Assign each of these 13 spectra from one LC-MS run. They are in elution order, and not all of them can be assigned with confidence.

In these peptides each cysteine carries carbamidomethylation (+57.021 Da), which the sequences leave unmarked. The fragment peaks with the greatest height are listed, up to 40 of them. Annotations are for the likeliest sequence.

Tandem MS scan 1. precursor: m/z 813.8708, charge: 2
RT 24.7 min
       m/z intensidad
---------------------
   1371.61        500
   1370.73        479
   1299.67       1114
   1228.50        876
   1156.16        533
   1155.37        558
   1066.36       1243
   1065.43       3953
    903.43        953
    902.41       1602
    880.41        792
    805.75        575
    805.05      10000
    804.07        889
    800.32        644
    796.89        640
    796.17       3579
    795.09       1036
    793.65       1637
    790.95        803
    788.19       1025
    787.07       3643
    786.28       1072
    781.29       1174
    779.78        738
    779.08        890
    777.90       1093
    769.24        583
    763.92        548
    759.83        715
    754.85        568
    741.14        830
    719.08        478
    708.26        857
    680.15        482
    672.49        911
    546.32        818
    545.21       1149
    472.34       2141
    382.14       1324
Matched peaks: 472.34 (y4); 672.49 (y6 +AE); 787.07 (y7 +D); 902.41 (y8 +N[Deamidated]); 1065.43 (y9 +Y); 1228.50 (y10 +Y); 1299.67 (y11 +A); 1370.73 (y12 +A); 1155.37 (b10); 769.24 (y7-H2O); 382.14 (b4-NH3); 545.21 (b5-NH3); 708.26 (b6-NH3); 805.05 (prec-H2O++); 788.19 (y7 isotope); 903.43 (y8 isotope); 1066.36 (y9 isotope); 1371.61 (y12 isotope)
Proposed peptide: QQAAYYN[Deamidated]DAEPIDK
Estimated probability: 98%

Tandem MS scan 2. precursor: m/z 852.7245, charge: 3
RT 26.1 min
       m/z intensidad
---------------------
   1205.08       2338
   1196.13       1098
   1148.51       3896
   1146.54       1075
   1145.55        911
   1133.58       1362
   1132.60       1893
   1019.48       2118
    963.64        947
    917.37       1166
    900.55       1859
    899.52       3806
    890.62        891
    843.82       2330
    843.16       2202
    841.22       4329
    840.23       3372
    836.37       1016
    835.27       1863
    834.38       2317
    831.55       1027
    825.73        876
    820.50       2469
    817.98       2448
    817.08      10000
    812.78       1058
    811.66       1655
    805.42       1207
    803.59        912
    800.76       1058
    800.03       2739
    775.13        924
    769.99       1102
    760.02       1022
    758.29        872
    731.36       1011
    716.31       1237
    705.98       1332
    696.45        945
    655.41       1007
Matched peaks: 716.31 (y7); 917.37 (y10 +GGS); 1146.54 (y12 +ND); 655.41 (y13++ +Y); 705.98 (y14++ +T); 769.99 (y15++ +Q); 820.50 (y16++ +T); 899.52 (y18++ +GT); 963.64 (y20++ +GA); 758.29 (b8); 1145.55 (b12); 1148.51 (b24++); 1205.08 (b25++ +I); 1196.13 (b25-H2O++)
Proposed peptide: ALDSNEGAGTTQTYNDGGSGDGNIIK as its M+1 isotope
Estimated probability: 90%

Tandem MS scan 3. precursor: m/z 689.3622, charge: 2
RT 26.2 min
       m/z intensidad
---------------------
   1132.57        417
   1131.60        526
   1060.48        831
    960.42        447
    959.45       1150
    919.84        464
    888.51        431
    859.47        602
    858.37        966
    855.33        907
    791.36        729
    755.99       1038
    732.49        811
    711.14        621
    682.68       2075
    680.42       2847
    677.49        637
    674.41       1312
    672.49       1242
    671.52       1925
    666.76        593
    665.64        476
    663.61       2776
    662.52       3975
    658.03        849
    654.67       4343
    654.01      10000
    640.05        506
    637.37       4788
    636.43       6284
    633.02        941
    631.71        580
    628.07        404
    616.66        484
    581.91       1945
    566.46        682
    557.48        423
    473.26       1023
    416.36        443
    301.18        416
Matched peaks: 416.36 (y3 +QLR); 473.26 (y4 +G); 858.37 (y8); 959.45 (y9 +T); 1060.48 (y10 +T); 1131.60 (y11 +A); 566.46 (y11++); 640.05 (y12++ +F); 674.41 (b7-H2O); 888.51 (b9-NH3); 680.42 (prec-H2O++); 859.47 (y8 isotope); 960.42 (y9 isotope); 1132.57 (y11 isotope)
Proposed peptide: VFATTGN[Deamidated]NVGQLR
Estimated probability: 45%
Not ruled out: VFATTGNN[Deamidated]VGQLR [40%]
The peaks do not settle the modification site.

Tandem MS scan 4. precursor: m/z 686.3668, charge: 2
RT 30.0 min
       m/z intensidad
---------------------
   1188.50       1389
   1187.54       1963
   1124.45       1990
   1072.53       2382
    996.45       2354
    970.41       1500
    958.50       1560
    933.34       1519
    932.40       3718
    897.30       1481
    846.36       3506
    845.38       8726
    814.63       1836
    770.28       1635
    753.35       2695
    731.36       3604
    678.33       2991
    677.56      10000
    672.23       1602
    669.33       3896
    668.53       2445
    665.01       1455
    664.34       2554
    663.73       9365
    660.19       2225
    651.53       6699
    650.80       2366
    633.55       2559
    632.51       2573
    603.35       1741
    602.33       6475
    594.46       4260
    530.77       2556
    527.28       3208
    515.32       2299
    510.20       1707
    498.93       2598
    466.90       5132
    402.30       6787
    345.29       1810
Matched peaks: 345.29 (y3 +GLR); 402.30 (y4 +G); 515.32 (y5 +L); 602.33 (y6 +S); 731.36 (y7 +E); 845.38 (y8 +N); 958.50 (y9 +L); 1072.53 (y10 +N); 1187.54 (y11 +N[Deamidated]); 594.46 (y11++); 650.80 (y12++ +L); 527.28 (b5); 770.28 (b7 +NE); 970.41 (b9 +SL); 510.20 (b5-NH3); 753.35 (b7-NH3); 677.56 (prec-H2O++); 603.35 (y6 isotope); 846.36 (y8 isotope); 1188.50 (y11 isotope)
Proposed peptide: ALN[Deamidated]NLNESLGGLR
Estimated probability: 85%
Not ruled out: ALNN[Deamidated]LNESLGGLR [10%]
The peaks do not settle the modification site.

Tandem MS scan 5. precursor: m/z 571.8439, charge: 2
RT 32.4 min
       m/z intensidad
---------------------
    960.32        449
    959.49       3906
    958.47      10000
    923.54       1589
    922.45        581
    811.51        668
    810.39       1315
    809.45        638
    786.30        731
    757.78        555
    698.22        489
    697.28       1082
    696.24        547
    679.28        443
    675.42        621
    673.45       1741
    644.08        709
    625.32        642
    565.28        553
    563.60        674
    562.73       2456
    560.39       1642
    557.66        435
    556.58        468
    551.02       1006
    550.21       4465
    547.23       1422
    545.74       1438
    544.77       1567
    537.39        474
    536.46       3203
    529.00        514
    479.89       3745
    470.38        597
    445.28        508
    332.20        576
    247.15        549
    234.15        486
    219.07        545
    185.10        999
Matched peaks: 234.15 (y2 +SK); 560.39 (y5 +NLV); 673.45 (y6 +I); 958.47 (y9 +N[Deamidated]GL); 479.89 (y9++); 536.46 (y10++ +I); 185.10 (b2 +AI); 470.38 (b5 +N[Deamidated]GL); 697.28 (b7 +IN); 810.39 (b8 +L); 565.28 (b6-H2O); 679.28 (b7-H2O); 562.73 (prec-H2O++); 698.22 (b7 isotope); 811.51 (b8 isotope); 959.49 (y9 isotope)
Proposed peptide: AIN[Deamidated]GLINLVSK
Estimated probability: 98%

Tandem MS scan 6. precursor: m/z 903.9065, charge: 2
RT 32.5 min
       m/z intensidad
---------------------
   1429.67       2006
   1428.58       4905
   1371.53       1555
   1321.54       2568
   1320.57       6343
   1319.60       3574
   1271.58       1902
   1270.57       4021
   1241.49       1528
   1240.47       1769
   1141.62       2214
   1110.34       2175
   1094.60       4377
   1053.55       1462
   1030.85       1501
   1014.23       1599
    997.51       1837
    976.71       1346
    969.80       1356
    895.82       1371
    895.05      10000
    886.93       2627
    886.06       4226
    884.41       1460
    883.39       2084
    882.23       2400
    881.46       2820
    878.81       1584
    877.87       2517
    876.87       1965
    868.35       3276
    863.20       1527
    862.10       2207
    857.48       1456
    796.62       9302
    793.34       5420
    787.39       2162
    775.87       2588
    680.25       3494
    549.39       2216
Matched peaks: 680.25 (y6); 793.34 (y7 +L); 1053.55 (y9 +FL); 1270.57 (y11 +GC); 1371.53 (y12 +T); 1428.58 (y13 +G); 796.62 (y14++ +Y); 1240.47 (b11-H2O); 895.05 (prec-H2O++); 1271.58 (y11 isotope); 1429.67 (y13 isotope)
Proposed peptide: NTYGTGCFLLMN[Deamidated]TGEK
Estimated probability: 90%

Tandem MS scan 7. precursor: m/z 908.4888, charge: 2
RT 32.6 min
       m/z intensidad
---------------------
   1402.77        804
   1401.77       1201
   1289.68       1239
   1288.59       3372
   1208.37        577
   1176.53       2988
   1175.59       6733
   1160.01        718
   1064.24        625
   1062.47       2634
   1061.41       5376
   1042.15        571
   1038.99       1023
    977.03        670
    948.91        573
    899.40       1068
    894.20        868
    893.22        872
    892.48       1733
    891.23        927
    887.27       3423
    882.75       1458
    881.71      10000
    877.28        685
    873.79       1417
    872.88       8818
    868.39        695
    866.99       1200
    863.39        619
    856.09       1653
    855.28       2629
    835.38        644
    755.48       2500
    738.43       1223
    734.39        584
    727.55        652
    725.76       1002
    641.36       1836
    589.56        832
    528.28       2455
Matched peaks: 734.39 (y8); 1061.41 (y11 +PET); 1175.59 (y12 +N); 1288.59 (y13 +I); 1401.77 (y14 +I); 528.28 (b5); 641.36 (b6 +I); 755.48 (b7 +N); 738.43 (b7-NH3); 727.55 (a7); 899.40 (prec-H2O++); 1062.47 (y11 isotope); 1176.53 (y12 isotope); 1289.68 (y13 isotope); 1402.77 (y14 isotope)
Proposed peptide: N[Deamidated]SVLIINPETGATTGSLK
Estimated probability: 80%

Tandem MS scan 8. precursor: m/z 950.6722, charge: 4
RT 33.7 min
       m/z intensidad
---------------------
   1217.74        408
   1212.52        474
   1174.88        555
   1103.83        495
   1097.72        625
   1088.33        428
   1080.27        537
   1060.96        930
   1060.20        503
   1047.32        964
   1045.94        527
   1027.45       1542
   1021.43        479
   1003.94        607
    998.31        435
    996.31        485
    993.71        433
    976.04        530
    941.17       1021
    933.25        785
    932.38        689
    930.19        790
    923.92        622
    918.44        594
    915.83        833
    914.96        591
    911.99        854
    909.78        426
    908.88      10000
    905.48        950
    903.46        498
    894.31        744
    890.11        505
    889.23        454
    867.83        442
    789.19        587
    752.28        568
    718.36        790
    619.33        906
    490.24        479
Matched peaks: 490.24 (y4); 619.33 (y5 +E); 718.36 (y6 +V); 918.44 (y8 +EA); 1047.32 (y9 +E)
Proposed peptide: MEQNVDETVKEEATEEQTTEEQTAEEAVEDVEK as its M+2 isotope
Estimated probability: 85%

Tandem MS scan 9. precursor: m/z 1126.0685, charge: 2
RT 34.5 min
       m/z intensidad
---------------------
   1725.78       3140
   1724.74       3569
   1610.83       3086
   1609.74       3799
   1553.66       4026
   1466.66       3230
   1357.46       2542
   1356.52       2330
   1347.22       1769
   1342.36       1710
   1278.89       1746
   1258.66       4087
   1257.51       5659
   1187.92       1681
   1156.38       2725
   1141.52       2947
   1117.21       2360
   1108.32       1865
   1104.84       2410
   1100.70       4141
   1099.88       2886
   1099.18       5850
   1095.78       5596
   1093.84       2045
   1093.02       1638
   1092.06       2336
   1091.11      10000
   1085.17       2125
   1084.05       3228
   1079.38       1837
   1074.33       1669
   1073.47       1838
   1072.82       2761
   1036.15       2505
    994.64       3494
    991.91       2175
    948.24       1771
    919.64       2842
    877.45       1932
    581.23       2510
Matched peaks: 581.23 (y4); 1099.18 (y9); 1156.38 (y10 +G); 1257.51 (y11 +T); 1356.52 (y12 +V); 1609.74 (y15 +GPV); 1724.74 (y16 +N[Deamidated]); 919.64 (y17++ +I); 948.24 (y18++ +G); 991.91 (y19++ +S); 994.64 (b11); 1095.78 (b12 +T); 877.45 (b10-H2O); 1117.21 (prec-H2O++); 1258.66 (y11 isotope); 1610.83 (y15 isotope); 1725.78 (y16 isotope)
Proposed peptide: GVISGIN[Deamidated]GPVVTGTNMTAFQMR
Estimated probability: 65%

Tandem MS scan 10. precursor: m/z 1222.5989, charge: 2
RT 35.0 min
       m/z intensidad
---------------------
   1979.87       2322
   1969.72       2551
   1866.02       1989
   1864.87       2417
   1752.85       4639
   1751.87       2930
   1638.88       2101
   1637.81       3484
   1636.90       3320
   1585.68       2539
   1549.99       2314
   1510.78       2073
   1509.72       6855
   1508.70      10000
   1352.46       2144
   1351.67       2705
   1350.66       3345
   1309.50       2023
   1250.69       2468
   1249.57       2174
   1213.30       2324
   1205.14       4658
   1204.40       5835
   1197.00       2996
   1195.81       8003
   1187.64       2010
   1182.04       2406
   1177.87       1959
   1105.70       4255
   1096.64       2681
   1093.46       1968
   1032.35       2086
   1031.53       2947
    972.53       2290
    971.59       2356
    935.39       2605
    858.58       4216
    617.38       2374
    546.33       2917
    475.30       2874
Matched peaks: 475.30 (y5); 546.33 (y6 +A); 617.38 (y7 +A); 972.53 (y10 +LQ[Deamidated]L); 1250.69 (y12 +DY); 1351.67 (y13 +T); 1509.72 (y15 +GT); 1637.81 (y16 +Q); 1752.85 (y17 +D); 1105.70 (y21++); 935.39 (b8); 1093.46 (b10 +GT); 1309.50 (b12 +TD); 1585.68 (b14 +YL); 1096.64 (y21-H2O++); 1510.78 (y15 isotope); 1638.88 (y16 isotope)
Proposed peptide: YAQTDLDQGTTDYLQ[Deamidated]LAAASGIK
Estimated probability: 75%
Not ruled out: YAQTDLDQGTTDYLQLAAASGIK as its M+1 isotope [15%]
A deamidated peptide is hard to tell from a heavier isotope of the unmodified one.

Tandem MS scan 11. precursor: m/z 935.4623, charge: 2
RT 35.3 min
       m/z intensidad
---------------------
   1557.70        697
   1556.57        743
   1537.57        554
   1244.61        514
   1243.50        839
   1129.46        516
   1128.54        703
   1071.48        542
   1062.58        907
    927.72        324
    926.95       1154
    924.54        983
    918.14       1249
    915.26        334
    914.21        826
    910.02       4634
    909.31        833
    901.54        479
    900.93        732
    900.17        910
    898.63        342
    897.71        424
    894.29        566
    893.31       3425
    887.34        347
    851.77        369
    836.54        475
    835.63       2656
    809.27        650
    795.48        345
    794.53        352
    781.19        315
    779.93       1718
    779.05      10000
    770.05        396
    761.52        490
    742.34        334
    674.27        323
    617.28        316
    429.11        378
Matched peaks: 674.27 (y6); 761.52 (y7 +S); 924.54 (y8 +Y); 1071.48 (y9 +F); 1128.54 (y10 +G); 1243.50 (y11 +N[Deamidated]); 1556.57 (y14 +PSE); 779.05 (y14++); 835.63 (y15++ +L); 742.34 (b7); 1537.57 (b14); 429.11 (y4-NH3); 781.19 (b8-H2O); 1129.46 (y10 isotope); 1244.61 (y11 isotope); 1557.70 (y14 isotope)
Proposed peptide: LSLPSEN[Deamidated]GFYSDIIADK
Estimated probability: 98%

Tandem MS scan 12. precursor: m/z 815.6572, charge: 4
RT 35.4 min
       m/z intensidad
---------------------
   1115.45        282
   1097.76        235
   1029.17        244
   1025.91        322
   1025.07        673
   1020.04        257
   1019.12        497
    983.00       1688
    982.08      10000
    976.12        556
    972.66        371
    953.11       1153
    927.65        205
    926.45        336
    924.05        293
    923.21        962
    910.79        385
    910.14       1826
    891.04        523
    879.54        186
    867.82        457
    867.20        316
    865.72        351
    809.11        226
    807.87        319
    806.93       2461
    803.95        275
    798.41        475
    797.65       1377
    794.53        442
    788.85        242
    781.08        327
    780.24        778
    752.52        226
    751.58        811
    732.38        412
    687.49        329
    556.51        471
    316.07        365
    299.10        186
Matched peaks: 926.45 (y8); 556.51 (y10++ +GK); 687.49 (y12++ +FD); 751.58 (y14++ +GA); 865.72 (y16++ +LD); 923.21 (y17++ +D); 972.66 (y18++ +V); 1029.17 (y19++ +L); 1097.76 (y20++ +H); 910.14 (y25+++); 953.11 (y26+++ +E); 982.08 (y27+++ +S); 316.07 (b2 +WE)
Proposed peptide: WESEGAEYLHLVDLDGAFDGKPQNLEVVK as its M+1 isotope
Estimated probability: 99%

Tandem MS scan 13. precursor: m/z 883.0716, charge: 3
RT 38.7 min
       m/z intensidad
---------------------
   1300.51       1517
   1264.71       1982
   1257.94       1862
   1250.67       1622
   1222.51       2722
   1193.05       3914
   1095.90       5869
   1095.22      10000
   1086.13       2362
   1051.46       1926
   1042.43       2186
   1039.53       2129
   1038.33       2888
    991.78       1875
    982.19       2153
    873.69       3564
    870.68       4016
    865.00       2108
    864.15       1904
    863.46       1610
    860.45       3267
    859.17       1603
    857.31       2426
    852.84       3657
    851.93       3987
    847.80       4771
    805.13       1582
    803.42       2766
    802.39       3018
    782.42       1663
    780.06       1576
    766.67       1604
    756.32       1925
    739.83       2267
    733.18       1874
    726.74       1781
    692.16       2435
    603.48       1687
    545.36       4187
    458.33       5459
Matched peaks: 458.33 (y4); 545.36 (y5 +S); 1038.33 (y9); 1264.71 (y11 +II); 1222.51 (b10); 805.13 (b13++ +CII); 1051.46 (b17++); 1095.22 (b18++ +S); 1193.05 (b20++ +PV); 1250.67 (b21++ +D); 1042.43 (b17-H2O++); 1086.13 (b18-H2O++); 692.16 (b11++ or y6); 1039.53 (y9 isotope)
Proposed peptide: YDKTEDDEILCIICGEFSPVDK as its M+1 isotope
Estimated probability: 90%

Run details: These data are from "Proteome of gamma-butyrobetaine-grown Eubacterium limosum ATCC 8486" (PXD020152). Biological source: Eubacterium limosum. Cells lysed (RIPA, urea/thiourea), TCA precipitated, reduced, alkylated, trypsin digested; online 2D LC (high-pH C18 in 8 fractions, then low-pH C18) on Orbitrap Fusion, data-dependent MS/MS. Sample details: strain: ATCC 8486; genome: CP019962.1; material: cells; treatment: gamma-butyrobetaine as growth substrate; dose: 50 mM; medium: defined anaerobic low salt medium. Protease used: trypsin. The instrument in this experiment was Orbitrap Fusion. MS2 resolution: low (0.5 m/z tolerance).